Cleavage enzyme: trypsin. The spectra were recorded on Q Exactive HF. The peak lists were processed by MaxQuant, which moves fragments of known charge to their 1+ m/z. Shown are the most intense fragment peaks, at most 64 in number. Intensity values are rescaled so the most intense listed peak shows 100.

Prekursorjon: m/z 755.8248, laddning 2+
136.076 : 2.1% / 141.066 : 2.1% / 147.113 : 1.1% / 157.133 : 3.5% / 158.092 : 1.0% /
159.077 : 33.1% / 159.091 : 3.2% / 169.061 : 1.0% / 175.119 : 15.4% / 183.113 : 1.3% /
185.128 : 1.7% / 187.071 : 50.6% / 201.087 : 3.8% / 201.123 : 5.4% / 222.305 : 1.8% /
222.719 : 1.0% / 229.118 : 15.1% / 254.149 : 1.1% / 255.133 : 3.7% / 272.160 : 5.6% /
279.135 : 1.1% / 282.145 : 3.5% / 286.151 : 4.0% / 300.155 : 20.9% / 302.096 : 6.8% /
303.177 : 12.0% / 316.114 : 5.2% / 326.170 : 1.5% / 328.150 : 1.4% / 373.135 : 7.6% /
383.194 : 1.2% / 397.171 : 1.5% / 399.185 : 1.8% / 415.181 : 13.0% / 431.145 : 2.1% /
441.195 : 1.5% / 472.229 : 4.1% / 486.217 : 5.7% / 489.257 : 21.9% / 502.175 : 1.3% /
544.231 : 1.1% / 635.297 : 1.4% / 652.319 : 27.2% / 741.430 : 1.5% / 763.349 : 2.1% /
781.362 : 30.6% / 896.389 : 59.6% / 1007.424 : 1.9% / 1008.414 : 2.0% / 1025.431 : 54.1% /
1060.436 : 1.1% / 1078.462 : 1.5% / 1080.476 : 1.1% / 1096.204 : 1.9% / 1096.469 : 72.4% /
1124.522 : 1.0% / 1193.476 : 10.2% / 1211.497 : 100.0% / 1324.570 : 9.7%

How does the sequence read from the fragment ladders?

The precursor has m/z 755.8248 and charge 2+, which gives a neutral mass of 1509.635 Da.

y ladder (C-terminus first), start = water + proton (19.018):
y1 175.119: +156.101 = R
y2 303.177: +128.058 = Q
y3 489.257: +186.080 = W
y4 652.319: +163.062 = Y
y5 781.362: +129.043 = E
y6 896.389: +115.027 = D
y7 1025.431: +129.042 = E
y8 1096.469: +71.038 = A
y9 1211.497: +115.028 = D
y10 1324.570: +113.073 = L/I
Beyond the last y ion, up to the whole peptide (MH+): 186.07 = a gap that could be W, or A + D, or E + G

b-ion ladder, read starting at the N-terminus, from a single proton (1.007):
b(n) 187.071: +186.064 = a gap that could be W, or A + D, or E + G
b(n) 300.155: +113.084 = L/I
b(n) 415.181: +115.026 = D
b(n) 486.217: +71.036 = A

Together the steps give [186.064 Da]LDAEDEYWQR, with each open stretch written as its mass. Any L could be I.

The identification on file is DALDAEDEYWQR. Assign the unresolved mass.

Gap 186.064 -> DA (186.064)
Peptide mass: 1509.637 Da (calculated).

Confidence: 99%
Annotation: 136.08 (imm. Y), 157.13 (int(AL-CO)), 158.09 (y1-NH3), 159.08 (a2), 159.09 (imm. W), 169.06 (b2-H2O), 175.12 (y1), 185.13 (int(AL)), 187.07 (b2), 201.09 (int(AE)), 201.12 (int(LD-CO)), 229.12 (int(LD)), 272.16 (a3), 282.15 (b3-H2O), 286.15 (y2-NH3), 300.16 (b3), 303.18 (y2), 316.11 (int(DAE)), 397.17 (b4-H2O), 415.18 (b4), 472.23 (y3-NH3), 486.22 (b5), 489.26 (y3), 635.30 (y4-NH3), 652.32 (y4), 763.35 (y5-H2O), 781.36 (y5), 896.39 (y6), 1007.42 (y7-H2O), 1008.41 (y7-NH3), 1025.43 (y7), 1078.46 (y8-H2O), 1096.47 (y8), 1193.48 (y9-H2O), 1211.50 (y9), 1324.57 (y10)